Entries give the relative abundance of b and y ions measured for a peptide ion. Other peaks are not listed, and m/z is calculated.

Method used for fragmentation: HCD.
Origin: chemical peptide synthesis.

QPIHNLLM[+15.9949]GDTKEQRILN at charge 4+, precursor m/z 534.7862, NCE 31
133.06 23 y1
226.12 1 b2
246.14 5 y2
352.20 2 b6++
440.89 4 y11+++
450.77 6 y7++
478.59 7 y12+++
501.29 45 y8++
510.77 7 b9++
515.33 3 y4
516.28 2 y13+++
554.29 1 y14+++
558.80 5 y9++
587.31 53 y10++
590.30 1 b5
593.31 4 b15+++
599.98 5 y15+++
643.39 12 y5
660.83 100 y11++
670.03 2 y17+++
703.39 1 b6
717.37 23 y12++
772.43 18 y6
773.92 3 y13++
830.94 2 y14++
889.45 2 b15++
900.53 3 y7
1001.57 2 y8
1173.62 2 y10

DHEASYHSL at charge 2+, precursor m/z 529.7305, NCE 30
110.07 56 imm H
132.10 4 y1
219.13 19 y2
253.09 100 b2
356.19 19 y3
382.14 32 b3
420.67 47 b7++
453.17 14 b4
464.18 41 b8++
472.22 25 y8++
519.26 5 y4
540.20 12 b5
606.29 9 y5
677.33 24 y6
703.27 20 b6
806.37 41 y7
840.33 7 b7

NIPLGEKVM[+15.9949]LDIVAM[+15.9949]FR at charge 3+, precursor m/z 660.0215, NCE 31
175.12 13 y1
228.13 37 b2
270.63 1 y4++
320.17 2 y5++
322.19 6 y2
325.19 3 b3
434.22 2 y7++
469.22 7 y3
540.26 33 y4
639.33 37 y5
677.86 12 y11++
742.39 2 y12++
752.41 21 y6
770.90 54 y13++
827.44 34 y14++
867.44 24 y7
875.97 100 y15++
902.47 5 b16++
980.52 12 y8
1127.56 15 y9
1226.63 9 y10
1354.72 2 y11

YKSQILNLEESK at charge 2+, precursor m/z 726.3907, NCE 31
147.11 10 y1
234.14 35 y2
292.17 66 b2
363.19 16 y3
379.20 15 b3
492.23 18 y4
507.26 5 b4
605.31 17 y5
620.34 9 b5
644.86 36 y11++
719.36 31 y6
733.42 6 b6
832.44 48 y7
847.47 3 b7
945.53 27 y8
960.55 3 b8
1073.58 15 y9
1089.59 4 b9
1160.62 100 y10
1218.64 5 b10
1288.71 2 y11
1305.67 2 b11

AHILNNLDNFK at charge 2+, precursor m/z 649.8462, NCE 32
147.11 9 y1
209.10 100 b2
294.18 6 y2
322.19 43 b3
408.22 11 y3
435.27 4 b4
523.25 8 y4
549.31 3 b5
614.33 11 y10++
636.34 4 y5
663.36 4 b6
750.38 6 y6
776.44 2 b7
864.42 14 y7
891.47 3 b8
977.51 34 y8
1005.51 3 b9
1090.59 32 y9

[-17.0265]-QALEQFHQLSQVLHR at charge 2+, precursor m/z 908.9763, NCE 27
175.12 63 y1
296.16 18 b3
312.18 51 y2
425.20 39 b4
425.26 55 y3
524.33 29 y4
553.26 28 b5
559.31 58 y9++
632.85 28 y10++
652.39 16 y5
696.88 48 y11++
700.33 25 b6
739.42 79 y6
761.40 24 y12++
817.94 11 y13++
837.39 44 b7
852.51 87 y7
965.45 50 b8
980.56 100 y8
1078.53 35 b9
1117.62 85 y9
1165.56 9 b10
1264.69 33 y10
1293.62 11 b11
1392.69 29 b12
1505.77 23 b13
1642.83 15 b14

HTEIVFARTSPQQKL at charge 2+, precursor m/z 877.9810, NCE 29
239.11 100 b2
260.20 20 y2
368.16 43 b3
388.26 10 y3
481.24 49 b4
580.31 37 b5
613.37 31 y5
684.36 10 b12++
700.40 8 y6
727.38 10 b6
748.39 31 b13++
758.93 8 y13++
801.45 10 y7
809.45 35 y14++
812.43 71 b14++
954.52 6 b8
957.55 12 y8
1028.58 29 y9
1055.56 6 b9
1142.60 27 b10
1175.65 61 y10
1274.72 45 y11
1367.71 20 b12
1387.81 29 y12
1495.77 10 b13
1516.85 47 y13
1617.90 24 y14

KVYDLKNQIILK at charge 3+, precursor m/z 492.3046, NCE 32
147.11 78 y1
228.17 14 b2
260.20 68 y2
373.28 32 y3
391.23 8 b3
428.78 30 y7++
431.25 8 b7++
485.33 57 y8++
486.36 19 y4
495.27 16 b8++
506.26 49 b4
542.84 19 y9++
551.82 19 b9++
608.36 8 b10++
614.42 19 y5
619.34 27 b5
624.37 59 y10++
673.91 35 y11++
728.47 100 y6
747.44 11 b6
856.56 24 y7
969.65 8 y8
989.54 8 b8
1084.67 11 y9
1102.63 8 b9

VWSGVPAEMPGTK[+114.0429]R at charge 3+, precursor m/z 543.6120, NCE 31
175.12 3 y1
286.15 13 b2
336.69 53 y5++
373.19 2 b3
402.21 9 y6++
430.21 5 b4
518.30 3 y3
529.28 14 b5
550.78 52 y9++
575.33 14 y4
672.38 100 y5
697.37 4 b7
803.42 14 y6
826.41 9 b8
932.46 9 y7
957.45 1 b9
1003.50 5 y8
1100.55 15 y9

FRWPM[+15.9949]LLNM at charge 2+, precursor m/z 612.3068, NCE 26
150.06 16 y1
264.10 67 y2
304.18 14 b2
367.68 17 b5++
377.19 7 y3
424.22 32 b6++
480.76 36 b7++
490.26 13 b3
537.78 27 b8++
538.77 18 y8++
734.34 29 b5
847.43 51 b6
920.44 8 y7
960.51 100 b7
1074.56 24 b8
1076.54 14 y8